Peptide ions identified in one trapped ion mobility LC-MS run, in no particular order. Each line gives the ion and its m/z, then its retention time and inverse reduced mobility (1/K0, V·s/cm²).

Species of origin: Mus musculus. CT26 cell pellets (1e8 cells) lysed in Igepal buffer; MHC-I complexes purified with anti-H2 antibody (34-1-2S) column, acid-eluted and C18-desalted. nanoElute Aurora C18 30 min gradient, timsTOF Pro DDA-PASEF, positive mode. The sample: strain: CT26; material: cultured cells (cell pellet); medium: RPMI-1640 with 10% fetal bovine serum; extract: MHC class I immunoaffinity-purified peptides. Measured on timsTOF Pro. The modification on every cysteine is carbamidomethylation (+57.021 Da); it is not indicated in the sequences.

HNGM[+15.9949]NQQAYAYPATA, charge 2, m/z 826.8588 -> 1/K0 1.073, RT 12.8 min
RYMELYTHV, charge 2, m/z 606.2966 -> 1/K0 0.979, RT 15.7 min
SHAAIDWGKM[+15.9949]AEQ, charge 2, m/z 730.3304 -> 1/K0 1.015, RT 12.6 min
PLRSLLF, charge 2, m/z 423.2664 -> 1/K0 0.818, RT 25.1 min
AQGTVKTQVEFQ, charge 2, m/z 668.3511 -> 1/K0 0.982, RT 13.7 min
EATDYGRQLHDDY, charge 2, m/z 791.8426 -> 1/K0 1.055, RT 14.0 min
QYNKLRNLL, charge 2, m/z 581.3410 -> 1/K0 0.950, RT 16.5 min
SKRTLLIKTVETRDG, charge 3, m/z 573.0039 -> 1/K0 0.892, RT 10.9 min
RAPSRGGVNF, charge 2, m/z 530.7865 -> 1/K0 0.868, RT 9.6 min
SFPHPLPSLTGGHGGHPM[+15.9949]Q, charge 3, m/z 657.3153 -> 1/K0 0.996, RT 15.0 min
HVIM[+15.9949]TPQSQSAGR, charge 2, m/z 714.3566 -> 1/K0 1.001, RT 9.2 min
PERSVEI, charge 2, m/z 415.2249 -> 1/K0 0.782, RT 15.4 min
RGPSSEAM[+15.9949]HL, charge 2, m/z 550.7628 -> 1/K0 0.909, RT 3.4 min
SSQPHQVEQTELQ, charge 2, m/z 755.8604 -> 1/K0 1.036, RT 11.4 min
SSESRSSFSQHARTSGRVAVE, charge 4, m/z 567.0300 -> 1/K0 0.862, RT 9.6 min
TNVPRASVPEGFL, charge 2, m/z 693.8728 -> 1/K0 0.982, RT 21.8 min